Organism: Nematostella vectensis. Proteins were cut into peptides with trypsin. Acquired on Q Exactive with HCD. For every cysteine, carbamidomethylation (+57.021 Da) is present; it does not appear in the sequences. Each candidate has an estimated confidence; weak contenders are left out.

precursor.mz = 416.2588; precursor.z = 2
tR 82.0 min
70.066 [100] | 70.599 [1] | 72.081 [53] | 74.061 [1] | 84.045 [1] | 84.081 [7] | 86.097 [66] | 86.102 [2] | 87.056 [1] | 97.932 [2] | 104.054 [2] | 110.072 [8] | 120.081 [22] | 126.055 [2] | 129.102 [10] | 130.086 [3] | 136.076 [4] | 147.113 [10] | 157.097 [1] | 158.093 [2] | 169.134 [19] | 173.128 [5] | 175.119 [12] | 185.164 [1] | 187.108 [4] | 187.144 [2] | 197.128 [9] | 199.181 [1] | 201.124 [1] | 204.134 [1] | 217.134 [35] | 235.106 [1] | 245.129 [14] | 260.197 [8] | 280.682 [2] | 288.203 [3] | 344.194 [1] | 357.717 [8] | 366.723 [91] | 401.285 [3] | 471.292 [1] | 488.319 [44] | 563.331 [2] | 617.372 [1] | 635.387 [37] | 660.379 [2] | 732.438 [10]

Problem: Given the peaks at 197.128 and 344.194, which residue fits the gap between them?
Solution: The residue mass of phenylalanine (F) is 147.068, which matches the gap of 147.066.

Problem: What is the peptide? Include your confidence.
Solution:
1) VPFSILR: confident, 99%

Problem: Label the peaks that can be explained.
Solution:
175.12 → y1
288.20 → y2
401.29 → y3
488.32 → y4
635.39 → y5
732.44 → y6
366.72 → y6^2
197.13 → b2
344.19 → b3
158.09 → y1-17
471.29 → y4-17
617.37 → y5-18
357.72 → y6-18^2
169.13 → a2
173.13 → SI-28 internal
201.12 → SI internal
217.13 → PF-28 internal
235.11 → FS internal
245.13 → PF internal
70.07 → imm P
72.08 → imm V
86.10 → imm L/I
120.08 → imm F

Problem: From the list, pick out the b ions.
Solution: b2 and b3.